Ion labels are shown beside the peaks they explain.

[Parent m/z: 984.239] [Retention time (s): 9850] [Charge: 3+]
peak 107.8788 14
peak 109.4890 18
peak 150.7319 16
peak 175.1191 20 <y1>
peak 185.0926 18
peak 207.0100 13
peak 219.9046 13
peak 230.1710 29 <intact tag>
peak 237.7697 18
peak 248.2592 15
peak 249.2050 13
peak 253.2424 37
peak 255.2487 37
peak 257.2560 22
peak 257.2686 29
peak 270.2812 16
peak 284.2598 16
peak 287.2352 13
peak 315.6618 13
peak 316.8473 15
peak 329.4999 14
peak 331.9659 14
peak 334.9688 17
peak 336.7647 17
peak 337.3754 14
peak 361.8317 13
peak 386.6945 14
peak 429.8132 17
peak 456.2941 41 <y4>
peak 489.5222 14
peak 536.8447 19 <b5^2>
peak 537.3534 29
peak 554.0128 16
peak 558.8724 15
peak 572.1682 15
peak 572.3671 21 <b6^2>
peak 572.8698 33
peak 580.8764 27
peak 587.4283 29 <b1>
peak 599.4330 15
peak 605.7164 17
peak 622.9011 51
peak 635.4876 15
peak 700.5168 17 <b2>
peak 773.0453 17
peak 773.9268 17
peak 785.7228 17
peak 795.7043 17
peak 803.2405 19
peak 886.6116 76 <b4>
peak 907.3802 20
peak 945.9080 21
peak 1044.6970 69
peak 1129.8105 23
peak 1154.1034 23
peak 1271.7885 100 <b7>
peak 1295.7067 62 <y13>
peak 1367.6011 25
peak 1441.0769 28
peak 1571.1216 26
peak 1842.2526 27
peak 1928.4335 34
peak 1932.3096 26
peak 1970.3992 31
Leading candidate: [TMT6plex]-K[TMT6plex]IVSWAQVGLDPSVMGTGPIPAIR [0.90]
Modified residues: a TMT 6/10/11-plex tag on the N-terminus and a TMT 6/10/11-plex tag on K1; Calculated monoisotopic mass: 2949.6880 Da; Share of listed intensity explained: 27%; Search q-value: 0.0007; Neutral mass: 2949.695 Da; Specificity: one end was not made by the enzyme

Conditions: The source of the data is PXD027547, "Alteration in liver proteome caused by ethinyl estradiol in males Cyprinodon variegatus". Organism(s): Cyprinodon variegatus. Sample details: run type: fraction series; material: liver; sex: male; TMT mix: 5 ethinyl estradiol 100 ng/L pools and 5 solvent control (DMSO) pools; time: 7 days exposure. Proteolytic enzyme: trypsin. Tandem mass spectra were obtained on LTQ Orbitrap Elite.